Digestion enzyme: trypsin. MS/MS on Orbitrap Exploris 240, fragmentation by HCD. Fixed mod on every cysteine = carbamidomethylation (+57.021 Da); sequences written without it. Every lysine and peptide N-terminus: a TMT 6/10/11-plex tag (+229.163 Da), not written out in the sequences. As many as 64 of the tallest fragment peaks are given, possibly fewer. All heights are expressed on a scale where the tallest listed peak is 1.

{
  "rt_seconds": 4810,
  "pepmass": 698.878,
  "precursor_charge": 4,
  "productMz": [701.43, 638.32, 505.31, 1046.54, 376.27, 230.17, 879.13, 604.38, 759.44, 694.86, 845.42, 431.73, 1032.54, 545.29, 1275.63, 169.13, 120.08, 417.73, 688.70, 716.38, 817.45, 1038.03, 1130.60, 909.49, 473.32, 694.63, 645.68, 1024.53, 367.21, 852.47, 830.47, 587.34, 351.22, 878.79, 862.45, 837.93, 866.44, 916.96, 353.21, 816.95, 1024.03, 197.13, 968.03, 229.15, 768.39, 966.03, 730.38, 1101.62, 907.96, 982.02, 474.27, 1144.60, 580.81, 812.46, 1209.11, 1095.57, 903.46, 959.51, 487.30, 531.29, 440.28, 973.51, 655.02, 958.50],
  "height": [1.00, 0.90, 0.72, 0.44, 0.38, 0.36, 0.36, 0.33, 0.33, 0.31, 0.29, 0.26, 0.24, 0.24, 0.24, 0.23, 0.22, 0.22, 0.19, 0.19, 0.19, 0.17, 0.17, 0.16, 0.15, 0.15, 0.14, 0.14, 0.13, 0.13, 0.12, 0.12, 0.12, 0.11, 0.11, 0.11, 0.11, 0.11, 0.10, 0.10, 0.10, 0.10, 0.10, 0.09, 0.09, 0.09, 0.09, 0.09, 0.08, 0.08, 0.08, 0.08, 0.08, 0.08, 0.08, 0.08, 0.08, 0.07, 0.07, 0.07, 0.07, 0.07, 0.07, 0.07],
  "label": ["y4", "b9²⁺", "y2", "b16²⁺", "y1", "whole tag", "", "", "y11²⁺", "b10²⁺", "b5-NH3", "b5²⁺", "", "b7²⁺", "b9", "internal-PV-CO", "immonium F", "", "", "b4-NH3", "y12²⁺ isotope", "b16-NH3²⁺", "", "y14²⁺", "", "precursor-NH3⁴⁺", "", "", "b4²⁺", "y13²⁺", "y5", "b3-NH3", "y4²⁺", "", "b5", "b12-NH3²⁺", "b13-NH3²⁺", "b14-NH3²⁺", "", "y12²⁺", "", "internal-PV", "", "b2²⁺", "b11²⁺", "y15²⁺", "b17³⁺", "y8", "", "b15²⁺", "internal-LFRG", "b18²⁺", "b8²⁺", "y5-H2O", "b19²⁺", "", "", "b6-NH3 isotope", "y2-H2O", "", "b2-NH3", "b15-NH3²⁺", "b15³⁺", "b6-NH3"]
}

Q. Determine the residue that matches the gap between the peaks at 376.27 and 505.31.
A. Peak-to-peak difference 129.04; matches glutamate (E), residue mass 129.04.

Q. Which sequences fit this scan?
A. ARFEELNADLFRGTLEPVEK
Estimated confidence: very strong